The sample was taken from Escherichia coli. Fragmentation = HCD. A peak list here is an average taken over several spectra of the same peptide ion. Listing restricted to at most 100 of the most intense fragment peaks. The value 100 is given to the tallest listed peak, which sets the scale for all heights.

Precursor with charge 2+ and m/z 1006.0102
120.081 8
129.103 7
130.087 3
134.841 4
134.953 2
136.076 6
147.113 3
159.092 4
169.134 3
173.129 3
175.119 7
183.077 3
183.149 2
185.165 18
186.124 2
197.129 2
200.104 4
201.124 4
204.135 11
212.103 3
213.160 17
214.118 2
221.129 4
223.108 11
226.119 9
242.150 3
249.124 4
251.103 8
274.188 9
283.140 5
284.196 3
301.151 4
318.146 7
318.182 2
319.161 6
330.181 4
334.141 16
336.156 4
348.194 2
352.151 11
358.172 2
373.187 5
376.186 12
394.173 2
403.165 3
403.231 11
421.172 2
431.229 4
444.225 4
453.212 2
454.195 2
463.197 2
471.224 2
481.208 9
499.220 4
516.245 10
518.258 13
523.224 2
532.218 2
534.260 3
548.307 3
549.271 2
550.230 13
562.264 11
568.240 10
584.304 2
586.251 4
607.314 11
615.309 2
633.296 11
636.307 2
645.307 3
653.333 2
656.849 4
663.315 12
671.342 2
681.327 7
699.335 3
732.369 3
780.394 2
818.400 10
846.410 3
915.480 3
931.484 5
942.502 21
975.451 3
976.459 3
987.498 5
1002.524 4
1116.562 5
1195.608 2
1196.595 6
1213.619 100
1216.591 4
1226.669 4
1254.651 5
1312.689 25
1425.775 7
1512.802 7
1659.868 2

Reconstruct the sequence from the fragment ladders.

For the precursor at m/z 1006.0102 in charge state 2+, the neutral mass is 2010.006 Da.

y series, read from the C-terminus, beginning at water plus a proton (19.018):
y1 175.119: +156.101 = R
y2 274.188: +99.069 = V
y3 403.231: +129.043 = E
y4 518.258: +115.027 = D
y 818.400: +300.142 = tentatively H + Y, or N + W, order unknown
y 931.484: +113.084 = L/I
y 1002.524: +71.040 = A
y 1116.562: +114.038 = N
y 1213.619: +97.057 = P
y 1312.689: +99.070 = V
y 1425.775: +113.086 = L/I
y 1512.802: +87.027 = S
y 1659.868: +147.066 = F
Step from the final y ion to the whole peptide (MH+): 351.15 = unidentified residues

b series read N-terminus first; origin at a proton (1.007):
b2 251.103: +250.096 = tentatively C + F, or S + Y, order unknown
b3 352.151: +101.048 = T
b4 499.220: +147.069 = F
b5 586.251: +87.031 = S
b6 699.335: +113.084 = L/I

Partial sequence: (250.096 Da)TFSLVPNAL(300.142 Da)DEVR. Any L could be I.

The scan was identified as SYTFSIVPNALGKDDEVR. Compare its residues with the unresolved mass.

250.096 = SY (calculated 250.095)
300.142 = GKD (calculated 300.143)
Peptide mass: 2010.006 Da (calculated).

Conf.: 0.99
Ions assigned:
120.081	F immonium
136.076	Y immonium
169.134	internal VP-CO
173.129	internal SI-CO
175.119	y1
185.165	internal IV-CO
186.124	internal GK
197.129	internal VP
201.124	internal SI
212.103	internal PN
213.160	internal IV
221.129	internal TF-CO
223.108	a2
242.150	internal ALG
249.124	internal TF
251.103	b2
274.188	y2
283.140	internal PNA
301.151	internal GKD
318.146	internal TFS-H2O
330.181	internal FSI-H2O
334.141	b3-H2O
336.156	internal TFS
348.194	internal FSI
352.151	b3
403.231	y3
471.224	a4
481.208	b4-H2O
499.220	b4
518.258	y4
568.240	b5-H2O
586.251	b5
607.314	y11²⁺
656.849	y12²⁺
671.342	a6
681.327	b6-H2O
699.335	b6
780.394	b7-H2O
818.400	y7
931.484	y8
1002.524	y9
1116.562	y10
1195.608	y11-H2O
1196.595	y11-NH3
1213.619	y11
1312.689	y12
1425.775	y13
1512.802	y14
1659.868	y15